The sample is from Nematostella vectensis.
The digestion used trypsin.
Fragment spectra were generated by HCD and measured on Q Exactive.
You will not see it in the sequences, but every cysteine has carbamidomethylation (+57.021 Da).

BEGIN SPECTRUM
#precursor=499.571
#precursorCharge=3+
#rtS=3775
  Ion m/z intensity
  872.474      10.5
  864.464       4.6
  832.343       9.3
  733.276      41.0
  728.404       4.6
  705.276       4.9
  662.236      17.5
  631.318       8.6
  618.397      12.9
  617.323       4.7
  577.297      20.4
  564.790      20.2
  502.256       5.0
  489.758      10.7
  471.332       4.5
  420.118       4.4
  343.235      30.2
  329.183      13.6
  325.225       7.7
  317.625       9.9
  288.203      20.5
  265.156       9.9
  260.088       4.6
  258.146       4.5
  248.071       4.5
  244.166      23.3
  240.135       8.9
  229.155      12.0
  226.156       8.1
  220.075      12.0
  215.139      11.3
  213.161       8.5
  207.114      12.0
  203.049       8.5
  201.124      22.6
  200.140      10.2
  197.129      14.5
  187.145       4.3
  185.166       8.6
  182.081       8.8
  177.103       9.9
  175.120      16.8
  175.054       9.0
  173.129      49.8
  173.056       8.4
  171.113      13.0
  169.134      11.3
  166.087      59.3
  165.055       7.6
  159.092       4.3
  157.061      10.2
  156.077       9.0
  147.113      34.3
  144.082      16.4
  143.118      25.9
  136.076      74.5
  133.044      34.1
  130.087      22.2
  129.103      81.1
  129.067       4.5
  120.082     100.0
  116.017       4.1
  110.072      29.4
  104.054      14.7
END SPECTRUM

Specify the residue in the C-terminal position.
Lysine, K.

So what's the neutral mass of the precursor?
A neutral mass of 1495.691 Da follows from (m/z − 1.00728) × 3.

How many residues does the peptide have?
It contains 13 residues.

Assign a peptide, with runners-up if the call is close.
* CSDGVNDMFKPVK [almost certain]

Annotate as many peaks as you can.
147.113 -> y1 | 343.235 -> y3 | 471.332 -> y4 | 618.397 -> y5 | 864.464 -> y7 | 489.758 -> y8^2 | 248.071 -> b2 | 420.118 -> b4 | 129.103 -> y1-18 | 130.087 -> y1-17 | 229.155 -> y2-17 | 325.225 -> y3-18 | 133.044 -> a1 | 220.075 -> a2 | 260.088 -> int SDG | 104.054 -> imm. M | 120.082 -> imm. F

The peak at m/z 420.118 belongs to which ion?
The peak at m/z 420.118 is the ion b4, which here means the first 4 residues (CSDG), charge 1+.

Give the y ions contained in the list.
y1, y3, y4, y5, y7 and y8.